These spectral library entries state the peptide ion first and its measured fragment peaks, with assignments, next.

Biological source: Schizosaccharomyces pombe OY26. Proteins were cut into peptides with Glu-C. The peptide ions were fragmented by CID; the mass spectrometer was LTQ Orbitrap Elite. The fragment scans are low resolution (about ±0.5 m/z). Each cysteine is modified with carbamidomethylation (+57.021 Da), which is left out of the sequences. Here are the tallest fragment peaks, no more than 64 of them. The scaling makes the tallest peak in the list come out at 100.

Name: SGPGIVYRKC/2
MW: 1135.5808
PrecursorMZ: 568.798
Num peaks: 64
172.01 3
178.91 2 y1
224.01 6 b3-H2O
240.09 4
268.12 4
281.05 11 b4-H2O
282.07 2
297.32 3
299.02 10 b4
307.10 2 y2
339.21 2
366.26 4
367.20 9
384.19 16 a5
385.39 4
394.22 9 b5-H2O
395.17 2
408.08 6
412.23 8 b5
413.42 3 b5 13C
417.23 2
419.37 4
420.29 2
448.68 13 y7 2+
463.23 9 y3
464.20 2 y3 13C
465.12 2
466.15 3
470.82 2
475.19 2
483.31 3 a6
488.23 4
489.07 4
493.22 7 b6-H2O
496.92 100 y8 2+
507.95 3
511.29 4 b6
514.58 2
525.40 24 y9 2+
532.95 2
534.63 2
536.67 7
540.37 4
541.37 5
547.43 2
626.31 42 y4
627.27 10 y4 13C
645.80 2
660.52 2
686.64 2
708.59 2
717.36 3
718.49 3
725.43 71 y5
726.40 24 y5 13C
814.50 3
815.42 2
830.38 5 b8
838.48 11 y6
839.41 3 y6 13C
895.50 12 y7
896.65 5 y7 13C
958.58 9 b9
959.53 4 b9 13C
Confidence: high